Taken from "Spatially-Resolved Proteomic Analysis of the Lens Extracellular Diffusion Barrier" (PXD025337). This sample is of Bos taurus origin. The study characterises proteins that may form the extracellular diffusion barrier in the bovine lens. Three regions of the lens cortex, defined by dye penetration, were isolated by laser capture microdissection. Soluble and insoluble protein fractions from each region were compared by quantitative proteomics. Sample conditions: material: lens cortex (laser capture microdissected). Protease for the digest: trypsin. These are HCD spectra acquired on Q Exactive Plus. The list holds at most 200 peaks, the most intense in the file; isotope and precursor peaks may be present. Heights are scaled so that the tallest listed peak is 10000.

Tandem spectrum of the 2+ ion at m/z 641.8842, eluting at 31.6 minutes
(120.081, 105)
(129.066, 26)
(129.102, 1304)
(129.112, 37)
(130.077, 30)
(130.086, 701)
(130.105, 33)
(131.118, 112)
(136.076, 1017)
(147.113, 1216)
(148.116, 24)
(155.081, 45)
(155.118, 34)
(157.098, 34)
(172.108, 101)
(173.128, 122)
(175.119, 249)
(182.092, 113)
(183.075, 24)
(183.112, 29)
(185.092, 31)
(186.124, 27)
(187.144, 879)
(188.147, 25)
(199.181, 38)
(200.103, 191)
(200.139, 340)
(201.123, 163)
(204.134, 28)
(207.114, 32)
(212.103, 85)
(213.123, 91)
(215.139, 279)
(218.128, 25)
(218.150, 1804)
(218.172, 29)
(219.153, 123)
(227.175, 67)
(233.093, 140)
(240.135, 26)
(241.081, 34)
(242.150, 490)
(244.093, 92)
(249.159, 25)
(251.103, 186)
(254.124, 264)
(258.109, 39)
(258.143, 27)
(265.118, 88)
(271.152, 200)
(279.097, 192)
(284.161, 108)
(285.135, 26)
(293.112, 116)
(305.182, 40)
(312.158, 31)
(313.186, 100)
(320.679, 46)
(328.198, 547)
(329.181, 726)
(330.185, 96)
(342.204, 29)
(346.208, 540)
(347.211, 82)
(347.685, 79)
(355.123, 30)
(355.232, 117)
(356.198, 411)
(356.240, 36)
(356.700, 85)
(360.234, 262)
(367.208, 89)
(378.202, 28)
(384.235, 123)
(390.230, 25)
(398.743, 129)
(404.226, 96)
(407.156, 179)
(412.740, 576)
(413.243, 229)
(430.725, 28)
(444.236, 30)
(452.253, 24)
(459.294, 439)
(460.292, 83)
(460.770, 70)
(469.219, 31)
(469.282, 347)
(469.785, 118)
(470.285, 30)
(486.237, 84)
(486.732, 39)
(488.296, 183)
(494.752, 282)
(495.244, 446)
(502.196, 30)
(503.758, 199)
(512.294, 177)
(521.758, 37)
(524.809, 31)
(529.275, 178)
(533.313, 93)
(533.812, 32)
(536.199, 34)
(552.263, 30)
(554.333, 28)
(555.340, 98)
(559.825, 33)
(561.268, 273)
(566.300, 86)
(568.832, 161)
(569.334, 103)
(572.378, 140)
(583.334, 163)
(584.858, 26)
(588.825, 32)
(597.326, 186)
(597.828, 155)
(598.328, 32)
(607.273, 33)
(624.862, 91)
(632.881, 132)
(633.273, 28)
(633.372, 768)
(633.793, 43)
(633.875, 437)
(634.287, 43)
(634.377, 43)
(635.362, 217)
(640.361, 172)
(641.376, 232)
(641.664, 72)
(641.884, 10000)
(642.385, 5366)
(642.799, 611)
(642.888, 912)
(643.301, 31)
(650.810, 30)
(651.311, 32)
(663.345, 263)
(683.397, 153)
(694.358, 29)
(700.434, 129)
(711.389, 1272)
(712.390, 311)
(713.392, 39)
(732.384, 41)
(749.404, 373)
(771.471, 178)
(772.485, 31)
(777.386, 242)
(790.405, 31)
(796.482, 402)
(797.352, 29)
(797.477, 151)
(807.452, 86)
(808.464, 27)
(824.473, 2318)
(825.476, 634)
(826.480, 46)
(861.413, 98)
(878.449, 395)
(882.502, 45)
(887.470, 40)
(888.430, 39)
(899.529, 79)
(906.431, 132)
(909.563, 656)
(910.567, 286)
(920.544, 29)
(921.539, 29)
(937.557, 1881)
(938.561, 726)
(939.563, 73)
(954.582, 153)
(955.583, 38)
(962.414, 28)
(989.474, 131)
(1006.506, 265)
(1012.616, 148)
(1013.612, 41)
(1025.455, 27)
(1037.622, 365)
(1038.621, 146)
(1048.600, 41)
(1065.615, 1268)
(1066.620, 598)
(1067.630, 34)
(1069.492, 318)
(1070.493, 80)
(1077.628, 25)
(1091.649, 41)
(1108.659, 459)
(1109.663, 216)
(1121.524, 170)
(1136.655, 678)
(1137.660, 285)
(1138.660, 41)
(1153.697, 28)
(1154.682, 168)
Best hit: NRLQAGALLQAK (confidence 99%)
PTMs: none
Chemical formula: C55H99N19O16
Theoretical neutral mass: 1281.7517 Da
Precursor error: +1.7 ppm
Share of listed intensity explained: 78%
Species: Bos taurus
Residues whose order the peaks leave open: none
Fragment annotation: int AG 129.066, y1-18 129.102, Imm-R 129.112, y1-17 130.086, y1 147.113, y1 13C 148.116, int QA-28 172.108, int LL-28 199.181, int QA 200.103, y2-18 200.139, y2-17 201.123, y2 218.150, y2 13C 219.153, int LL 227.175, int LQ 242.150, b2-17 254.124, b2 271.152, int LQA 313.186, b6(2+) 320.679, y3-18 328.198, y3-17 329.181, y3-17 13C 330.185, y7-17(2+) 342.204, y3 346.208, y3 13C 347.211, b7-17(2+) 347.685, int LLQ 355.232, b7(2+) 356.198, a3 356.240, b7(2+) 13C 356.700, b3-17 367.208, b3 384.235, b8-17(2+) 404.226, b8(2+) 412.740, b8(2+) 13C 413.243, y4 459.294, b9-17(2+) 460.770, b9(2+) 469.282, b9(2+) 13C 469.785, b9(2+) 13C2 470.285, b4 512.294, b10(2+) 533.313, b10(2+) 13C 533.812, a5 555.340, b11-18(2+) 559.825, b5-17 566.300, b11(2+) 568.832, b11(2+) 13C 569.334, y5 572.378, b5 583.334, y11(2+) 584.858, precursor-18(2+) 632.881, precursor-17(2+) 633.372, precursor-17(2+) 13C 633.875, precursor-17(2+) 13C2 634.377, precursor(2+) 641.884, precursor(2+) 13C 642.385, precursor(2+) 13C2 642.888, a7 683.397, b7-17 694.358, y7 700.434, b7 711.389, b7 13C 712.390, b7 13C2 713.392, y8 771.471, a8 796.482, b8-17 807.452, b8 824.473, b8 13C 825.476, b8 13C2 826.480, y9-17 882.502, y9 899.529, a9 909.563, a9 13C 910.567, b9 937.557, b9 13C 938.561, b9 13C2 939.563, y10 1012.616, y10 13C 1013.612, a10 1037.622, a10 13C 1038.621, b10 1065.615, b10 13C 1066.620, b10 13C2 1067.630, a11 1108.659, a11 13C 1109.663, b11 1136.655, b11 13C 1137.660, b11 13C2 1138.660